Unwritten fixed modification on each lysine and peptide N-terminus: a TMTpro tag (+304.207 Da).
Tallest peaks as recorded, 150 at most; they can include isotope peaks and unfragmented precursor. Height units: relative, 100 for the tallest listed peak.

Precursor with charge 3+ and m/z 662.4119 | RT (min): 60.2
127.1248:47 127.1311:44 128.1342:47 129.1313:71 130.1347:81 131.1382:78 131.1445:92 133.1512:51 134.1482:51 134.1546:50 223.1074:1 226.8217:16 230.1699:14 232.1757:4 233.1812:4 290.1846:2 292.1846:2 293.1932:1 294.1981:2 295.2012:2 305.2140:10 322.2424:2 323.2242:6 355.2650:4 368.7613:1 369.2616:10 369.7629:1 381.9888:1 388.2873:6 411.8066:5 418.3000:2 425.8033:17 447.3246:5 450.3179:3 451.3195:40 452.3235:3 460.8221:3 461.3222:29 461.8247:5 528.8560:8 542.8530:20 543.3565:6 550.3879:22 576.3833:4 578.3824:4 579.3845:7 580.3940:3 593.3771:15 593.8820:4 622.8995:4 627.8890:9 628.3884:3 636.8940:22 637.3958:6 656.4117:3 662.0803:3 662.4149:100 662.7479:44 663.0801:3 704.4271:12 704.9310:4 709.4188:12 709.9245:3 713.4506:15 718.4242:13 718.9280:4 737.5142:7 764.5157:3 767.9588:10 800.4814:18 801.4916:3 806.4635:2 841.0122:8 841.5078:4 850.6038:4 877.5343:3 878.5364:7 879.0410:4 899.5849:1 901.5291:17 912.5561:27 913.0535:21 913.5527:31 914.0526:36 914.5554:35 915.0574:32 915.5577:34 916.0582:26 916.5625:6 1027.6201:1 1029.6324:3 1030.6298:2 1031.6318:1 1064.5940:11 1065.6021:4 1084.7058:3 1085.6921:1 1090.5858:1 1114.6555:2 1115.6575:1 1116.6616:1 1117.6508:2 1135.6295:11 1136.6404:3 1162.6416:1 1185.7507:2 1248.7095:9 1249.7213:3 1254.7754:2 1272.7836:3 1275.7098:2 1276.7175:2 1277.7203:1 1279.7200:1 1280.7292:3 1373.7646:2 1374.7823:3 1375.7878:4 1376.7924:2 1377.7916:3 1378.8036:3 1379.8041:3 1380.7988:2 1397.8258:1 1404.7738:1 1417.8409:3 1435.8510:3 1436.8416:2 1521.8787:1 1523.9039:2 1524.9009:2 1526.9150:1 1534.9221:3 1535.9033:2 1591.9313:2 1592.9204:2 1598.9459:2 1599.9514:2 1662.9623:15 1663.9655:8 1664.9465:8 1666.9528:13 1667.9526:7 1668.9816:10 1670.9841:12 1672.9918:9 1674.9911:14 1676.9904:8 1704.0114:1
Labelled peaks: 127.12 = reporter; 127.13 = reporter; 128.13 = reporter; 129.13 = reporter; 130.13 = reporter; 131.14 = reporter; 131.14 = reporter; 133.15 = reporter; 134.15 = reporter; 134.15 = reporter; 305.21 = cleaved tag; 369.26 = b1^2; 369.76 = b1^2 13C; 425.80 = b2^2; 451.32 = y1; 452.32 = y1 13C; 461.32 = b3^2; 461.82 = b3^2 13C; 542.85 = b4^2; 543.36 = b4^2 13C; 550.39 = y2; 593.38 = b5^2; 593.88 = b5^2 13C; 627.89 = b6-H2O^2; 628.39 = b6-H2O^2 13C; 636.89 = b6^2; 637.40 = b6^2 13C; 656.41 = p-H2O^3; 662.41 = p^3; 662.75 = p^3 13C; 663.08 = p^3 13C2; 709.42 = b7-H2O^2; 709.92 = b7-H2O^2 13C; 713.45 = y3; 718.42 = b7^2; 718.93 = b7^2 13C; 737.51 = b1; 767.96 = b8^2; 800.48 = y4; 801.49 = y4 13C; 850.60 = b2; 901.53 = y5; 1064.59 = y6; 1065.60 = y6 13C; 1084.71 = b4; 1135.63 = y7; 1136.64 = y7 13C; 1185.75 = b5; 1248.71 = y8; 1249.72 = y8 13C; 1254.78 = b6-H2O; 1272.78 = b6; 1417.84 = b7-H2O; 1435.85 = b7; 1534.92 = b8
ID: KIAYTSYVK (firm, 99%)
Modified residues: only the fixed ones | Formula: C75[13C]21H156N14[15N]6O23 | Mass error: -2.0 ppm | Explained intensity: 66% | Bond coverage: 8 of 8 | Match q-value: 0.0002 | Protein: Tol-Pal system protein TolB (tolB, Q6MRB2) | Location: 229-237 | Protein's organism: Bdellovibrio bacteriovorus | Neutral mass: 1984.214 Da | Order not shown by the fragments: none

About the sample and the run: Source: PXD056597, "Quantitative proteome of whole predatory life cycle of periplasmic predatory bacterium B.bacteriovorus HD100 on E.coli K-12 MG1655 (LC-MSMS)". Sample from Bdellovibrio bacteriovorus HD100. Experimental condition: strain: HD100 and K-12 MG1655; material: cell pellet; genotype: wild type; medium: Ca/HEPES buffer. The sample was digested using trypsin. The instrument was Orbitrap Fusion Lumos.